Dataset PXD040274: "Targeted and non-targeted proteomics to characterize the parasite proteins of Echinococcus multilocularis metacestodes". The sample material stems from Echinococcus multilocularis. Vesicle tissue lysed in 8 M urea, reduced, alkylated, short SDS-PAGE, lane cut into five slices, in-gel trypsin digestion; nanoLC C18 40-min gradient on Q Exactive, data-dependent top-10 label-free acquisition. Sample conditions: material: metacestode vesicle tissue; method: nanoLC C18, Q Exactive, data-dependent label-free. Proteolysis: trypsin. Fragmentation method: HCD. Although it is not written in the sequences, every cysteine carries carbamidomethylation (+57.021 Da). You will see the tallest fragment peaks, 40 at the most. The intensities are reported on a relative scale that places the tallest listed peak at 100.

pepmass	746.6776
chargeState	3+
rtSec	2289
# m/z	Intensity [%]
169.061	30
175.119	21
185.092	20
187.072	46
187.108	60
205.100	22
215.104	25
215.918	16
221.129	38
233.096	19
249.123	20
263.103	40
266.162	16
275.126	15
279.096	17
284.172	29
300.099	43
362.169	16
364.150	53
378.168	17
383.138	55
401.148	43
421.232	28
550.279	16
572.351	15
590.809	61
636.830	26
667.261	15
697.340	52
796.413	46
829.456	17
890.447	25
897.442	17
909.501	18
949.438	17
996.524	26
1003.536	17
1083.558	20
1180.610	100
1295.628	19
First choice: EGMTFDVYDPSSLVFEHHK
Match confidence: 99%
Modified residues: none; Chemical formula: C101H144N24O32S; Calculated mass: 2237.0099 Da; Precursor error: +0.5 ppm; Share of listed intensity explained: 80%; Bonds covered: 11 of 18; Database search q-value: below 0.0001; From protein: Aldo keto reductase (EmuJ_000156200, A0A087W016); Species: Echinococcus multilocularis; Measured neutral mass: 2237.011 Da
Labelled peaks: 169.061 (b(2)-H2O); 185.092 (PS internal); 187.072 (b(2)); 187.108 (DV-CO internal); 205.100 (MT-CO internal); 215.104 (DV internal); 221.129 (TF-CO internal); 233.096 (MT internal); 249.123 (TF internal); 263.103 (FD internal); 266.162 (y(2)-H2O); 275.126 (HH internal); 279.096 (YD internal); 284.172 (y(2)); 300.099 (b(3)-H2O); 362.169 (FDV internal); 364.150 (TFD internal); 378.168 (DVY internal); 401.148 (b(4)-H2O); 421.232 (y(3)); 550.279 (y(4)); 590.809 (y(10) 2+); 697.340 (y(5)); 796.413 (y(6)); 909.501 (y(7)); 996.524 (y(8)); 1083.558 (y(9)); 1180.610 (y(10)); 1295.628 (y(11))